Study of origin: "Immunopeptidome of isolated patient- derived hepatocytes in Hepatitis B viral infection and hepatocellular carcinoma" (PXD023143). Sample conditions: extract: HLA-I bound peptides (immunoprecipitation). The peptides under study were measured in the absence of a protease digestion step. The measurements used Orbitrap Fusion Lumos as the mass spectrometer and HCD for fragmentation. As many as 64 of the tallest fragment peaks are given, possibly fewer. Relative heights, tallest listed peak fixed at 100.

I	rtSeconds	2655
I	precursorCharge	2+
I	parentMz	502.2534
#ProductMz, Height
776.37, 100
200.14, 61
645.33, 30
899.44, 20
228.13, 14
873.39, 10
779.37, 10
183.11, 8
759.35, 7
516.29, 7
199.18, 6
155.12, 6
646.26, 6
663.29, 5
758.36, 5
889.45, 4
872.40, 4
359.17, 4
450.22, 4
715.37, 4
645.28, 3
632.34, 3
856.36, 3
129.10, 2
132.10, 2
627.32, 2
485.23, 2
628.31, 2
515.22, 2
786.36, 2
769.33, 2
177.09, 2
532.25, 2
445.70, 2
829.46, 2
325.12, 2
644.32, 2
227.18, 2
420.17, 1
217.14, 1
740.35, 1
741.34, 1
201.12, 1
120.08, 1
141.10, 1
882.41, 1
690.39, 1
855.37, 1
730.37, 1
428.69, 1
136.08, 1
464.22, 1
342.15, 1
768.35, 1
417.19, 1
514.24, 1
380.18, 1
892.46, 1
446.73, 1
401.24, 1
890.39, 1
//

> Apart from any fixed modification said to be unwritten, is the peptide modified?
Nope.

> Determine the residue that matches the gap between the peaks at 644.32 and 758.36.
Taking the difference yields 114.04, in agreement with asparagine (N), residue mass 114.04.

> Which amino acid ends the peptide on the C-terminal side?
Leucine or isoleucine, i.e. L/I.

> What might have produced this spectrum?
NLMERNNL, 99%

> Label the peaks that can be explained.
- 132.10: y1+
- 200.14: a2+
- 228.13: b2+
- 342.15: b3-NH3+
- 359.17: b3+
- 380.18: y6-NH3++
- 417.19: MER internal
- 514.24: ERNN internal
- 516.29: y4+
- 627.32: y5-H2O+
- 628.31: y5-NH3+
- 644.32: b5+
- 645.33: y5+
- 730.37: a6+
- 740.35: b6-H2O+
- 741.34: b6-NH3+
- 758.36: b6+
- 759.35: y6-NH3+
- 776.37: y6+
- 872.40: b7+
- 889.45: y7+